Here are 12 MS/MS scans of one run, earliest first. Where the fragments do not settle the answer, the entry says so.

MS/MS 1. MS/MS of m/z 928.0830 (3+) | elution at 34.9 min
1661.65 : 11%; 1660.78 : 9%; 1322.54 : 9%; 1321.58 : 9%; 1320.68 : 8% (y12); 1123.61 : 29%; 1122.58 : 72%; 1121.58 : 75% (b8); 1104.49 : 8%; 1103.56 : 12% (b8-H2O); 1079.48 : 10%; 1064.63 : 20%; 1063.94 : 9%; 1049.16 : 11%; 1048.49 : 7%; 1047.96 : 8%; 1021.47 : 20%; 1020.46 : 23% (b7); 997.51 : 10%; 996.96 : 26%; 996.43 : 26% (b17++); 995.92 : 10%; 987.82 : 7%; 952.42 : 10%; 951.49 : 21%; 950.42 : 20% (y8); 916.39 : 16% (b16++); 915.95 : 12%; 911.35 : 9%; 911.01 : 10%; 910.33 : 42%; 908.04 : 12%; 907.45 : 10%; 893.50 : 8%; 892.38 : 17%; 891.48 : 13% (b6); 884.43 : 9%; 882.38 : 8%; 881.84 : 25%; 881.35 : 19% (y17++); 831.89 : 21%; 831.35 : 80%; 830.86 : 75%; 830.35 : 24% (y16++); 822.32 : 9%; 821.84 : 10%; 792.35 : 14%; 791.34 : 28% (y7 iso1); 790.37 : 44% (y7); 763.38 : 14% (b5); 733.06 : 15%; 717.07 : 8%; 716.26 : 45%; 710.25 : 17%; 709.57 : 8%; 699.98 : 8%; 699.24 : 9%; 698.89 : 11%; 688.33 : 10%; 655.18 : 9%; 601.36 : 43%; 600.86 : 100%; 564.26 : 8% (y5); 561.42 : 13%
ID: [TMTpro]-SGQDAQETPGGQGGQQC[Carbamidomethyl]PEC[Carbamidomethyl]GATR as its M+2 isotope
Certainty: 0.80
Alternatives: [TMTpro]-SGQDAQETPGGQGGQQ[Deamidated]C[Carbamidomethyl]PEC[Carbamidomethyl]GATR as its M+1 isotope [0.05]

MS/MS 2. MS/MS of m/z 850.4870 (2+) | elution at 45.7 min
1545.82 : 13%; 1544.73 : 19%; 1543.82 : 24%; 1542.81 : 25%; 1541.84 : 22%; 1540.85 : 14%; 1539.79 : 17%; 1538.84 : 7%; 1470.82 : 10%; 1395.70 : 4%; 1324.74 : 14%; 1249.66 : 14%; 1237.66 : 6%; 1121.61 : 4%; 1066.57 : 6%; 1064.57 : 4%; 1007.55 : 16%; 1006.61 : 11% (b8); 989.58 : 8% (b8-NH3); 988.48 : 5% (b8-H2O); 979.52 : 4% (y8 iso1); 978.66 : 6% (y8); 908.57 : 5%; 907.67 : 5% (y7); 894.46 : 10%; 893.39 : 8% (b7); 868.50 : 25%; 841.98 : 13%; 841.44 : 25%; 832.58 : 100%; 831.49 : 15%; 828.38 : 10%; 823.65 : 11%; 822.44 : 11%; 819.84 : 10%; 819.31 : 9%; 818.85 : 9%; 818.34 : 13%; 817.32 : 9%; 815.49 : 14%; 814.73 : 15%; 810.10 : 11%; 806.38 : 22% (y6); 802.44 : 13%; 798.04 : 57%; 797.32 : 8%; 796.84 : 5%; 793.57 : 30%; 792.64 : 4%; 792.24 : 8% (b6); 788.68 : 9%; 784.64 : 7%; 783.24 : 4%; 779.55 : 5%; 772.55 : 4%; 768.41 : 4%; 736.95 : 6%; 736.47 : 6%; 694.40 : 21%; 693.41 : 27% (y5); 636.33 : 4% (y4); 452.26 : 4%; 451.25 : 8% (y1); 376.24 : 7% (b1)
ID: [TMTpro]-ASGNSATIGGGAK[TMTpro] as its M+1 isotope
Certainty: 0.50
Alternatives: [TMTpro]-ASGN[Deamidated]SATIGGGAK[TMTpro] [0.40]

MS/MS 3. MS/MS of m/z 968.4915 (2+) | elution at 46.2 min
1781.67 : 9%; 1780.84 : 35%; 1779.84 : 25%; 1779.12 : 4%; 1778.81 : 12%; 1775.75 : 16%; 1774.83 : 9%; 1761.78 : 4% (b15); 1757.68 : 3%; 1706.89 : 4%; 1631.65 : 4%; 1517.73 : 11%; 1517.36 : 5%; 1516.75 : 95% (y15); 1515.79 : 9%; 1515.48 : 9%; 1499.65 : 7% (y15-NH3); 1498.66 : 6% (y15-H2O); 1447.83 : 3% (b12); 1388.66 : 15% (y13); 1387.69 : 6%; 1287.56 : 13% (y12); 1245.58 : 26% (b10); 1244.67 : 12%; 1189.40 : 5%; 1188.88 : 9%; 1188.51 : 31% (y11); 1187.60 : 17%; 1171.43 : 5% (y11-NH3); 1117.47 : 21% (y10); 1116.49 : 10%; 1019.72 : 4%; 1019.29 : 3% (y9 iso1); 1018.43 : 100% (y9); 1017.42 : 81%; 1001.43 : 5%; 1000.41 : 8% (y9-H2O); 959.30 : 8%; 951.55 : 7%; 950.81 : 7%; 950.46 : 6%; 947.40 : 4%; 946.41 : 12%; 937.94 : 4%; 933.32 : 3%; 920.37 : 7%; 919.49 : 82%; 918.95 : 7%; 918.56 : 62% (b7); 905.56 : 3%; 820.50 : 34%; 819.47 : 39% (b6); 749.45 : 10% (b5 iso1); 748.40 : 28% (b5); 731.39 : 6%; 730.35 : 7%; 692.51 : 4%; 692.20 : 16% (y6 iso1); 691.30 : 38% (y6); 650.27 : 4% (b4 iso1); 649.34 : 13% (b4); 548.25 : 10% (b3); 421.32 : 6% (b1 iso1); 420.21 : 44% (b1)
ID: [TMTpro]-DGATVAVPN[Deamidated]DTTNEAR
Certainty: 0.65
Alternatives: [TMTpro]-DGATVAVPNDTTN[Deamidated]EAR [0.15]; [TMTpro]-DGATVAVPNDTTNEAR as its M+1 isotope [0.10]

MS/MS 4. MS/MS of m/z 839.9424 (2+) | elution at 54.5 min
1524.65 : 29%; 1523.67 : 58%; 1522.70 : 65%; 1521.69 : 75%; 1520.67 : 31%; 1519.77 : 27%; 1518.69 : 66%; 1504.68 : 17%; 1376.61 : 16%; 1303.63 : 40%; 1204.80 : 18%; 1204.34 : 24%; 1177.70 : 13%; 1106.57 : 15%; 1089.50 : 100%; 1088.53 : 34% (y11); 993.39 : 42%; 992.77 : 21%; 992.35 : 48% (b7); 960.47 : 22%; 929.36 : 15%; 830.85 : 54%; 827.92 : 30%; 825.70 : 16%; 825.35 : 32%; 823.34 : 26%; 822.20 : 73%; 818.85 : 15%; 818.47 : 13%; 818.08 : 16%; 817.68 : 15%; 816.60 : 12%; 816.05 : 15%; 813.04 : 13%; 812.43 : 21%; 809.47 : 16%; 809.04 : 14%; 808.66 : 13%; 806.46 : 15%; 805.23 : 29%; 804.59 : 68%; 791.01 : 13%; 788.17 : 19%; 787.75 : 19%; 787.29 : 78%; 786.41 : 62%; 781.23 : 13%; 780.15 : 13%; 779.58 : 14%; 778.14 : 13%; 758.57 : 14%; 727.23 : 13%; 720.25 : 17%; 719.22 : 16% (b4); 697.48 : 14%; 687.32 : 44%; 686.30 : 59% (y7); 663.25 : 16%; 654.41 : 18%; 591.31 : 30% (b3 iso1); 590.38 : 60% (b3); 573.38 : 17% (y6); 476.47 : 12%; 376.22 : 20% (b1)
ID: [TMTpro]-AVDEASDIAAGAQR as its M+1 isotope
Certainty: 0.25
Alternatives: [TMTpro]-AVDEASDIAAGAQ[Deamidated]R [0.10]

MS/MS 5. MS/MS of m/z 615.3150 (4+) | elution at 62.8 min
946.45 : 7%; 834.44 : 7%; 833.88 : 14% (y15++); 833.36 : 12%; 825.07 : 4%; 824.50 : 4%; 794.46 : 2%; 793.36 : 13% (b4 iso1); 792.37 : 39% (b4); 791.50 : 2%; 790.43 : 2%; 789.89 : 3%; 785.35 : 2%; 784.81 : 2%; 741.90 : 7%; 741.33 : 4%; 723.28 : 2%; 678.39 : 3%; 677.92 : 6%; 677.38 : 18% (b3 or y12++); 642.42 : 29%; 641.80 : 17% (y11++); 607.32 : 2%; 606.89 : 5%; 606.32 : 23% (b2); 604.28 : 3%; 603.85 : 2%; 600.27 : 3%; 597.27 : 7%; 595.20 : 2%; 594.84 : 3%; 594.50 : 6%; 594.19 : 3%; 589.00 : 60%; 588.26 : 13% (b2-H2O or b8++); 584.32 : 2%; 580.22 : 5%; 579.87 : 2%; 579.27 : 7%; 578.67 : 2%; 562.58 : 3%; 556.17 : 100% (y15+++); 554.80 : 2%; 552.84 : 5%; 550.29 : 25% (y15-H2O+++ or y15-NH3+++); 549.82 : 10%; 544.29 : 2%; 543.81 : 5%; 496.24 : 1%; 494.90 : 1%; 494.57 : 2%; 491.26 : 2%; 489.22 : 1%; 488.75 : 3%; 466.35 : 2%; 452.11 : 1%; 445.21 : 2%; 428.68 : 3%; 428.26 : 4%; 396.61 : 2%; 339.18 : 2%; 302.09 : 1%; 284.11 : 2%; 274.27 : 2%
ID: [TMTpro]-WDADPSQAPTERPDLAEVR as its M+1 isotope
Certainty: 0.99
Alternatives: none

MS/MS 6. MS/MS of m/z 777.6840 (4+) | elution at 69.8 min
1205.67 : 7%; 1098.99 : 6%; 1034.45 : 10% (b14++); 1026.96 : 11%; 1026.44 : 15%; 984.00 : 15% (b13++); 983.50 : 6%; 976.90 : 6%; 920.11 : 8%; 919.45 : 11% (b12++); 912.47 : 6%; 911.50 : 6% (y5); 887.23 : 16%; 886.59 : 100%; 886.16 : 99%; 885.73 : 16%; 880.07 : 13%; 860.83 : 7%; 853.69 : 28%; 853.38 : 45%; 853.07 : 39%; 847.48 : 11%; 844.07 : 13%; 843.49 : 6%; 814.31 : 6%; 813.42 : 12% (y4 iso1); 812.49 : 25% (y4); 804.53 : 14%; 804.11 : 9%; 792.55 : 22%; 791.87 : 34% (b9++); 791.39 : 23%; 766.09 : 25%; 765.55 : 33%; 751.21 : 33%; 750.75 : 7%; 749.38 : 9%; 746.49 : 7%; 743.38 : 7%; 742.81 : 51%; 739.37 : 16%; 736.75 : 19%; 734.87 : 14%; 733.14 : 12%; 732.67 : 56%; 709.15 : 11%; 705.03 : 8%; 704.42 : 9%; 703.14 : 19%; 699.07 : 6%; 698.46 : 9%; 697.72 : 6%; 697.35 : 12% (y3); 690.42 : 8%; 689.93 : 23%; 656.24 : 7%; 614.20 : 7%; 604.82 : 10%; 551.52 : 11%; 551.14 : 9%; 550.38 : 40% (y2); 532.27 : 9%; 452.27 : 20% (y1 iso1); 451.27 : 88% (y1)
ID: [TMTpro]-STPAK[TMTpro]NPYNPSAETGAVDFVK[TMTpro] as its M+2 isotope
Certainty: 0.50
Alternatives: [TMTpro]-STPAK[TMTpro]N[Deamidated]PYNPSAETGAVDFVK[TMTpro] as its M+1 isotope [0.45]

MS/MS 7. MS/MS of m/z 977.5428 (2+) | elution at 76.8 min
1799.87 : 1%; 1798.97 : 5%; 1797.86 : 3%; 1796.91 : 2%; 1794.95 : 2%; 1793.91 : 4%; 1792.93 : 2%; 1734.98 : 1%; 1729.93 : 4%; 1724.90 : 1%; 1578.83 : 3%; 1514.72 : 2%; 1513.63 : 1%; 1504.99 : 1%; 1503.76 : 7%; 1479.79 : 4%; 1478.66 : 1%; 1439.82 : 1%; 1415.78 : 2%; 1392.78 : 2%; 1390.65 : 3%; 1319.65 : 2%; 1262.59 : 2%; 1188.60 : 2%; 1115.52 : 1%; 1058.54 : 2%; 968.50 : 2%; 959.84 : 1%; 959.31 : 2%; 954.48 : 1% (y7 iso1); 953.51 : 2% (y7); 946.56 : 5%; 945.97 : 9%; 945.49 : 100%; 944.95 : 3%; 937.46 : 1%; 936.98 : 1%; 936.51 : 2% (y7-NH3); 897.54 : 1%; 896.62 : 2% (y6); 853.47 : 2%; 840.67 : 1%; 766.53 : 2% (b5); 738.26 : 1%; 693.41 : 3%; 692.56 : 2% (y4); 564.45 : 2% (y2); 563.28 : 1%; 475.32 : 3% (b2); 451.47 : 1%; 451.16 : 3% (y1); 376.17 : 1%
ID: [TMTpro]-AVSGFSM[Oxidation]GGFGALK[TMTpro] as its M+1 isotope
Certainty: 0.90
Alternatives: none

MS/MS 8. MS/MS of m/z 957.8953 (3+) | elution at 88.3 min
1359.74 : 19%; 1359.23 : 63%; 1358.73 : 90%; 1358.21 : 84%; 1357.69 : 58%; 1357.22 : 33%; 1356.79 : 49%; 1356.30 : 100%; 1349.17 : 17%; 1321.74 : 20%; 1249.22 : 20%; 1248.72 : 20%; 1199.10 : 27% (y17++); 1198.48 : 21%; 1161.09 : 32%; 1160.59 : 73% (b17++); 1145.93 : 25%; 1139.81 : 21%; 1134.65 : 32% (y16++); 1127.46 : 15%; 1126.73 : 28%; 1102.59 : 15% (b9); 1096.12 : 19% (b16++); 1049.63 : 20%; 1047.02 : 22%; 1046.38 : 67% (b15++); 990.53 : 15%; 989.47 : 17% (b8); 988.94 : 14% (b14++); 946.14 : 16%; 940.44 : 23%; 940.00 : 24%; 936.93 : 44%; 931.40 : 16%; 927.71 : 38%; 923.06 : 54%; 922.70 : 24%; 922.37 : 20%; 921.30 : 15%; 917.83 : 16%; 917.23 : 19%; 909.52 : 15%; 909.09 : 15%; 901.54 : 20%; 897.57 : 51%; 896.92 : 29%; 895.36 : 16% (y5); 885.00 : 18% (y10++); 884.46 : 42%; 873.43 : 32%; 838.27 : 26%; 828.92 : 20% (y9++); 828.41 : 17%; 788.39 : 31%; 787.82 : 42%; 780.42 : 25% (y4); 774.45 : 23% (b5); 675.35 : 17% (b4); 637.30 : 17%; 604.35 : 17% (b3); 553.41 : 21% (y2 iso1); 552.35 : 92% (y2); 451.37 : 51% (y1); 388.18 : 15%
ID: [TMTpro]-AVEAVSGALLEQAK[TMTpro]DVETK[TMTpro] as its M+1 isotope
Certainty: 0.60
Alternatives: [TMTpro]-AVEAVSGALLDQAK[TMTpro]EVETK[TMTpro] as its M+1 isotope [0.35]

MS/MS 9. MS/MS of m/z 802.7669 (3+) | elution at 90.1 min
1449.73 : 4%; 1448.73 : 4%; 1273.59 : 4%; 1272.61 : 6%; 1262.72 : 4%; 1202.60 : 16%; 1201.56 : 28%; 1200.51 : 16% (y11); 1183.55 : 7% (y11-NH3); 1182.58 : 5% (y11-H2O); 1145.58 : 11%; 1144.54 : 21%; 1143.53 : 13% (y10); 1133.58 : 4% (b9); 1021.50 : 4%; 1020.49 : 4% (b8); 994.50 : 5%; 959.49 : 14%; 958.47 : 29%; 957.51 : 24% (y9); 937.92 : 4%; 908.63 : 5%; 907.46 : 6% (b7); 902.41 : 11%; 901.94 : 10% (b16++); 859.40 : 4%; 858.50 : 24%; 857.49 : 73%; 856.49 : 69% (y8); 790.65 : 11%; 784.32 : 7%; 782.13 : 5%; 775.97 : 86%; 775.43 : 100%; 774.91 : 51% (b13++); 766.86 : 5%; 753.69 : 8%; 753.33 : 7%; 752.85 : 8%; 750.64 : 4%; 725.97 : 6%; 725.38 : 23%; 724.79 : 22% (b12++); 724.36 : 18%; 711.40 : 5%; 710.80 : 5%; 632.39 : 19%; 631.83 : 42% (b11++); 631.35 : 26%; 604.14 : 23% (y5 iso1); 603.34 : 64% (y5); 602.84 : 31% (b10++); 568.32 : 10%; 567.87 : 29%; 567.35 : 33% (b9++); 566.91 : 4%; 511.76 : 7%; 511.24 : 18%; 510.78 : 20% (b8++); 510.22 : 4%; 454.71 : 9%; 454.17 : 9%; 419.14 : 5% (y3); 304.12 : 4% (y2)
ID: [TMTpro]-STANTAGLLAGWTPGVALDER as its M+2 isotope
Certainty: 0.90
Alternatives: none

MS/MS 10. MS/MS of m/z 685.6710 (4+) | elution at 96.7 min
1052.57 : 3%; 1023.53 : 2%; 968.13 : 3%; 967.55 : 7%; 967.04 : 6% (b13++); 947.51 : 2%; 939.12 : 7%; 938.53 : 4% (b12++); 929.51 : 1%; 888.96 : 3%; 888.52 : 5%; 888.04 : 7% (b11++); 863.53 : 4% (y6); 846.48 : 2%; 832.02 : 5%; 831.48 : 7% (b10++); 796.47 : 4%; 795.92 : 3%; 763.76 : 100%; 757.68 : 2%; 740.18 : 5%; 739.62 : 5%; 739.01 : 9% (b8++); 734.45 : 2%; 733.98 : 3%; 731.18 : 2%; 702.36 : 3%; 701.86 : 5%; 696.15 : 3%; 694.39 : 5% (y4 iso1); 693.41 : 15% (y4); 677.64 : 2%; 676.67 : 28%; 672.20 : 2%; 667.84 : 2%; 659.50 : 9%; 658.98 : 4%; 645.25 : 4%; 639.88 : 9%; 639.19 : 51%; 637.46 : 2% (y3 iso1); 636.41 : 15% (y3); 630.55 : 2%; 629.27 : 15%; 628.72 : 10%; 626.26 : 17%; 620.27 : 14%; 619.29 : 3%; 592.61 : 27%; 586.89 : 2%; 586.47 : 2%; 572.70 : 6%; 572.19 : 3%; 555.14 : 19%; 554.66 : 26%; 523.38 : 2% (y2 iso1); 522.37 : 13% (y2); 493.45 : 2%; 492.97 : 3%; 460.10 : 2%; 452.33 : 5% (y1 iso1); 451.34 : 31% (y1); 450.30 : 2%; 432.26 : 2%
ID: [TMTpro]-AIEIVDK[TMTpro]VNALTGLGNAK[TMTpro] as its M+1 isotope
Certainty: 0.99
Alternatives: none

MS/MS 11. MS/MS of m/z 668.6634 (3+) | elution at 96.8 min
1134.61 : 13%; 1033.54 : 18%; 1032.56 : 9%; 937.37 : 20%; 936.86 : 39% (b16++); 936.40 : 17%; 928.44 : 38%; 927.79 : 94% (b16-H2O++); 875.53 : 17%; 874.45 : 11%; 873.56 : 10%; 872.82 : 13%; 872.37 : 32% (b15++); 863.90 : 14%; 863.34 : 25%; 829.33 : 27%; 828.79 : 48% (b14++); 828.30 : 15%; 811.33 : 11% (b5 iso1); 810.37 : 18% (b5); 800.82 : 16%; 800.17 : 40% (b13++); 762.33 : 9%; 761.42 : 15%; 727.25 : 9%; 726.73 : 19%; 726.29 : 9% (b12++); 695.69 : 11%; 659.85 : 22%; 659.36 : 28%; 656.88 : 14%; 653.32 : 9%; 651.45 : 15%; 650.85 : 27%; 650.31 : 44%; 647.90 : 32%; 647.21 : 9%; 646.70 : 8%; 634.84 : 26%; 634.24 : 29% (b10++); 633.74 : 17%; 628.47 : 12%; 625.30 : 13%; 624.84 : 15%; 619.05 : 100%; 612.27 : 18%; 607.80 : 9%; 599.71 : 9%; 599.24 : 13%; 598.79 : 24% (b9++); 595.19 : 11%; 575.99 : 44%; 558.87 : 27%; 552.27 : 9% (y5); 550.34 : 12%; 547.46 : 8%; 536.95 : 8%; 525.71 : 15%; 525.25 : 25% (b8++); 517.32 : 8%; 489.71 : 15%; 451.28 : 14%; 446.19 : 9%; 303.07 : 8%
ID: [TMTpro]-GFDADPAAFAALM[Oxidation]GSEL as its M+1 isotope
Certainty: 0.60
Alternatives: none

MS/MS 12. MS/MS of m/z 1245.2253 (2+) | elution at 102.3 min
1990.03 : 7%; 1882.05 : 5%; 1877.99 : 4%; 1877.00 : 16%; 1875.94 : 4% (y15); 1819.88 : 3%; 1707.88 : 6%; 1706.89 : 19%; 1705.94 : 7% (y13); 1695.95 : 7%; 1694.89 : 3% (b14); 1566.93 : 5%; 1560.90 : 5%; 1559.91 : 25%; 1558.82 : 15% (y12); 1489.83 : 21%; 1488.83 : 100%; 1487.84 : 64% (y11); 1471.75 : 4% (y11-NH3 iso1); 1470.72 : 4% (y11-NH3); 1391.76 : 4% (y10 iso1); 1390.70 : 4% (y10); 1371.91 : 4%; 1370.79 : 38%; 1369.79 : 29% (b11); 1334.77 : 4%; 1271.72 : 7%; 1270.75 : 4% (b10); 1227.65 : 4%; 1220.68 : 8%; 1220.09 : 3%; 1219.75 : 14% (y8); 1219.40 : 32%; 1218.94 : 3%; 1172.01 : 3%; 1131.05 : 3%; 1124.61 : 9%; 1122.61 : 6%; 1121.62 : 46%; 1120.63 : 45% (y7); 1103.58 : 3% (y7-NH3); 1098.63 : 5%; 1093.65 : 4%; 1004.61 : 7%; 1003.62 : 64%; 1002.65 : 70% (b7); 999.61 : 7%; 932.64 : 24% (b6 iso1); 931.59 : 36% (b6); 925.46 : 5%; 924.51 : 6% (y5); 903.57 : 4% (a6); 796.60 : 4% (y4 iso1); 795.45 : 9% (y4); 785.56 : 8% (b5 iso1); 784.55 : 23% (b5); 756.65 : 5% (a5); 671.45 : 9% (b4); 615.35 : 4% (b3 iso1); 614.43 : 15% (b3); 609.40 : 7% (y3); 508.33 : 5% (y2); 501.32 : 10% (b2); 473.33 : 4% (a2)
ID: [TMTpro]-PVLGLFAPGNVPVEWTGK[TMTpro]
Certainty: 0.99
Alternatives: none

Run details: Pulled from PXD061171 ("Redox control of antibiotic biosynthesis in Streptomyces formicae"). Sampled organism(s): Streptomyces formicae. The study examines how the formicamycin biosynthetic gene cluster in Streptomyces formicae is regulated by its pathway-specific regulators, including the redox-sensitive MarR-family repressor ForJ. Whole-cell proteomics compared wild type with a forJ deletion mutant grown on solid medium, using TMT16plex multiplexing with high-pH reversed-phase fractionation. Sample details: material: whole-cell biomass; medium: SFM agar; time: 5 days growth. Protein cleavage by trypsin. Which instrument and fragmentation? Orbitrap Eclipse and CID. MS2 resolution: low (0.5 m/z tolerance).